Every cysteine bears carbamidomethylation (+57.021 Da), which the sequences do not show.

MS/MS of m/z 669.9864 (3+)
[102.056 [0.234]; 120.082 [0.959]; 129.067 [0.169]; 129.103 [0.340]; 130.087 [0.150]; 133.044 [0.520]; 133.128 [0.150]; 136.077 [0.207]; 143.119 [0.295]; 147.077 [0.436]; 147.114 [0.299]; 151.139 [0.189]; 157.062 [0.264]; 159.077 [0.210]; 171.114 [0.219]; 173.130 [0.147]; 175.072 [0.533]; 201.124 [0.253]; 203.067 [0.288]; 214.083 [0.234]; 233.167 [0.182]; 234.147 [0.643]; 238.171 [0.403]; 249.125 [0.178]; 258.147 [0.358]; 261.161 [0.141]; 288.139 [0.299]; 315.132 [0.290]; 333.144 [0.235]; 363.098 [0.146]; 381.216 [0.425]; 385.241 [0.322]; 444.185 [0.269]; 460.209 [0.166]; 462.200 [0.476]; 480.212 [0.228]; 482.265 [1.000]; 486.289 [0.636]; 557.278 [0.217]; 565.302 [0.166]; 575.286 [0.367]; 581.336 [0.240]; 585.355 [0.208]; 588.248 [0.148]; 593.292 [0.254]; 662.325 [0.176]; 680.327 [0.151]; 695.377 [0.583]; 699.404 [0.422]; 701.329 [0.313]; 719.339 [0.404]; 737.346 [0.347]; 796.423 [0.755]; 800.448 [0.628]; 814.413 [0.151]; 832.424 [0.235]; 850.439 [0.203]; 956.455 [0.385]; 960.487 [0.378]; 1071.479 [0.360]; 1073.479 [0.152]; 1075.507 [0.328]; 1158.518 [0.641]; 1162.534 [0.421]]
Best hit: SSGTFLSGLSDCTNVTFSK [99%]
Elemental formula: C85H134N22O32S | Species: Homo sapiens | Measured neutral mass: 2006.937 Da | Residues whose order the peaks leave open: G3-T4
Fragment annotation: 147.114 [y1+] | 234.147 [y2+] | 381.216 [y3+] | 482.265 [y4+] | 581.336 [y5+] | 695.377 [y6+] | 796.423 [y7+] | 956.455 [y8+] | 1071.479 [y9+] | 1158.518 [y10+] | 175.072 [b2+] | 333.144 [b4+] | 480.212 [b5+] | 593.292 [b6+] | 680.327 [b7+] | 737.346 [b8+] | 850.439 [b9+] | 129.103 [y1-H2O+] | 130.087 [y1-NH3+] | 157.062 [b2-H2O+] | 214.083 [b3-H2O+] | 315.132 [b4-H2O+] | 462.200 [b5-H2O+] | 575.286 [b6-H2O+] | 662.325 [b7-H2O+] | 719.339 [b8-H2O+] | 832.424 [b9-H2O+] | 147.077 [a2+] | 565.302 [a6+] | 143.119 [internal GL-CO] | 159.077 [internal GT] | 171.114 [internal GL] | 173.130 [internal LS-CO] | 201.124 [internal LS] | 203.067 [internal SD] | 233.167 [internal FL-CO] | 249.125 [internal TF] | 258.147 [internal LSG] | 261.161 [internal FL] | 363.098 [internal SDC] | 120.082 [immonium F] | 133.044 [immonium C(cam)]

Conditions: The sample was prepared from Homo sapiens. Conditions of this sample: extract: whole proteome; method: triplex SILAC (light/medium/heavy), basic reversed-phase fractionation, Q Exactive; silac mix: light DMSO, medium lenalidomide 1 uM, heavy lenalidomide 10 uM; fraction: 15. Digestion enzyme: trypsin. The fragmentation method was HCD.